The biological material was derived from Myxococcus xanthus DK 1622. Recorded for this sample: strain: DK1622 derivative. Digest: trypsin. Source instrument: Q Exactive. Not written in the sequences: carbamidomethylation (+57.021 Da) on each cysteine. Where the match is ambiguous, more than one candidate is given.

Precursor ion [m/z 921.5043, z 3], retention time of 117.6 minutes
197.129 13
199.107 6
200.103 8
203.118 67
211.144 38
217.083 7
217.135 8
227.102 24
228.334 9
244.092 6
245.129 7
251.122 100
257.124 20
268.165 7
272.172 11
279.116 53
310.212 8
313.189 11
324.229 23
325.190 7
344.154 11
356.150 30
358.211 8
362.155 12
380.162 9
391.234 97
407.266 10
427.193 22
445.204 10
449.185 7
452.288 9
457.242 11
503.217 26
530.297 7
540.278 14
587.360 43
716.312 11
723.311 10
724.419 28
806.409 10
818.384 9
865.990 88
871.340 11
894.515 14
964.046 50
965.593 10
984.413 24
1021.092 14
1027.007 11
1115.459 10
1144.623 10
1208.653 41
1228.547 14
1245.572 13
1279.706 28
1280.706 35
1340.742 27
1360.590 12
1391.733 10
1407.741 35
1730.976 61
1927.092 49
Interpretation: FMTSGGAALPVPLIQAWQAVHPVPFK, probability 90%
Modifications: none
Molecular formula: C132H200N32O31S
Theoretical neutral mass: 2761.4778 Da
Mass error: +4.8 ppm
Backbone bonds with an ion: 12 of 25
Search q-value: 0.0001
Source protein: Long-chain-fatty-acid-CoA ligase (MXAN_0216, Q1DFS5)
Location: 282-307
Organism: Myxococcus xanthus
Residues whose order the peaks leave open: F1-M2, S4-A8, P10-V11, P12-I14, W17-Q18, A19-V20, P22-V23, P24-K26
Ions assigned: {"197.13": "int(PV)", "200.10": "int(QA)", "211.14": "int(LP)", "217.14": "int(PF-CO)", "245.13": "int(PF)", "251.12": "a2", "257.12": "int(GGAA)", "279.12": "b2", "310.21": "int(LPV)", "313.19": "int(IQA)", "324.23": "int(PLI)", "362.16": "b3-H2O", "380.16": "b3", "391.23": "y3", "407.27": "int(LPVP)", "449.19": "b4-H2O", "452.29": "int(PLIQ)", "587.36": "y5", "723.31": "b8", "724.42": "y6", "818.38": "b9-H2O", "865.99": "y15^2", "894.52": "y8", "964.05": "y17^2", "1208.65": "y10", "1279.71": "y11", "1280.71": "y11 iso1", "1407.74": "y12", "1730.98": "y15", "1927.09": "y17"}